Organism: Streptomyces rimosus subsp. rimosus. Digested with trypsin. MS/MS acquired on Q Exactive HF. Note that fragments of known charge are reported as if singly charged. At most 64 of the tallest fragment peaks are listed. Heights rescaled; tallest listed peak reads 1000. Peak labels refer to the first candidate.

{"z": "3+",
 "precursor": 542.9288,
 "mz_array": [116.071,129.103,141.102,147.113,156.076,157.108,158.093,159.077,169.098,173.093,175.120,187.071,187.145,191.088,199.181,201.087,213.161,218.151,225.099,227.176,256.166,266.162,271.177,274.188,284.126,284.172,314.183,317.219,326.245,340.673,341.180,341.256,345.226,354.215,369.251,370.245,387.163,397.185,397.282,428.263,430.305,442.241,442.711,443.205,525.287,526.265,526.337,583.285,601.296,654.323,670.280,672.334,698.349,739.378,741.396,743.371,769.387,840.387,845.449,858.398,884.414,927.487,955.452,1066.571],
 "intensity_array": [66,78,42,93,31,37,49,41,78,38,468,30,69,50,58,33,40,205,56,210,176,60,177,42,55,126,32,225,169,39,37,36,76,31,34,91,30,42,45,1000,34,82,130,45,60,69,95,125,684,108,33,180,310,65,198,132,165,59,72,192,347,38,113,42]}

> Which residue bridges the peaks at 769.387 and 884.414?
A gap of 115.027 fits aspartate (D), residue mass 115.027.

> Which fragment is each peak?
y1 +K 147.113, y2 +H 284.172, y4 +AS 442.241, y6 +ET 672.334, y7 +A 743.371, y8 +D 858.398, b5 601.296, b6 +P 698.349, b7 +A 769.387, b8 +D 884.414, b8^2 442.711, b9 +A 955.452, y1-18 129.103, y2-18 266.162, y5-17 526.265, y6-18 654.323, y8-18 840.387, b3-17 354.215, b5-18 583.285, b6-18^2 340.673, a2 187.145, a7 741.396, int(PA-28) 141.102, int(AS) 159.077, int(PA) 169.098, int(TA) 173.093, int(AD) 187.071, int(AE) 201.087, int(SH) 225.099, int(DPA) 284.126, int(RDD) 387.163, int(TASH) 397.185

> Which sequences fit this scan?
TLRDDPADAETASHK, 0.99

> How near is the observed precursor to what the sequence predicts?
The calculated m/z equals 542.9288; accordingly, the error equals 0.0 ppm.